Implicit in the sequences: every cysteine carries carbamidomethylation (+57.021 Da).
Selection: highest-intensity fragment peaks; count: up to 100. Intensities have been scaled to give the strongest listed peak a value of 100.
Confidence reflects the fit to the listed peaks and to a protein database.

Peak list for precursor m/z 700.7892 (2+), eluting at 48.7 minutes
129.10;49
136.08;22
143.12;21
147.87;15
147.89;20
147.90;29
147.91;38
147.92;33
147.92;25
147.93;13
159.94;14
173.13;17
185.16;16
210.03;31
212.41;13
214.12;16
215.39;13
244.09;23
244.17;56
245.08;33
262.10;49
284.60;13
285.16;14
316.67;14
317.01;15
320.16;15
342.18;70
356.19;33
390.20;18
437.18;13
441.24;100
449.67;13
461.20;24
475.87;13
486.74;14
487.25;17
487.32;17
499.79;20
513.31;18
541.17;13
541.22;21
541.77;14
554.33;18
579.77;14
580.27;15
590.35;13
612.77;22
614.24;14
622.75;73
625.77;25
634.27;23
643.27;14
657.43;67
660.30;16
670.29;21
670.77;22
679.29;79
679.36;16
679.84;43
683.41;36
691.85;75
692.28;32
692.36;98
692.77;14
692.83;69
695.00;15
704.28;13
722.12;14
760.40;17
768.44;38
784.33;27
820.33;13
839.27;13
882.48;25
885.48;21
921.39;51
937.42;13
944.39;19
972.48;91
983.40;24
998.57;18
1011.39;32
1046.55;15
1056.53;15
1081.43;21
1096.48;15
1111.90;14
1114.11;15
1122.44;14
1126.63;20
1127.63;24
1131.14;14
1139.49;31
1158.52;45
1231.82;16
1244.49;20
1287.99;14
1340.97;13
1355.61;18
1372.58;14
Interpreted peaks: 262.10 -> y2 +QD, 390.20 -> y3 +K, 784.33 -> y6 +SCF, 921.39 -> y7 +H, 461.20 -> y7^2, 1081.43 -> y8 +C, 541.22 -> y8^2, 1244.49 -> y9 +Y, 622.75 -> y9^2, 320.16 -> b2 +(+43.01)-IY, 704.28 -> b5 +CHS, 1011.39 -> b7 +CF, 1139.49 -> b8 +K, 634.27 -> b9^2 +Q, 244.09 -> y2-18, 245.08 -> y2-17, 679.29 -> y5-18, 614.24 -> y9-17^2, 1122.44 -> b8-17, 625.77 -> b9-17^2, 129.10 -> a1, 983.40 -> a7, 692.28 -> p-17^2, 136.08 -> immonium Y
Peptide call: (+43.01)-IYCHSCFKQD
Estimated confidence: favoured, 80%
Other candidates: anything else, outside chance, 20%

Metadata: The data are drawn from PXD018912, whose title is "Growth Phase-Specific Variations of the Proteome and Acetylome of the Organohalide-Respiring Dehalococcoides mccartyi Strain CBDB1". Sample species: Dehalococcoides mccartyi CBDB1. Sample conditions: strain: CBDB1; material: cells; medium: carbonate-buffered synthetic medium with acetate, hydrogen and 1,2,3-trichlorobenzene. Protein cleavage by trypsin.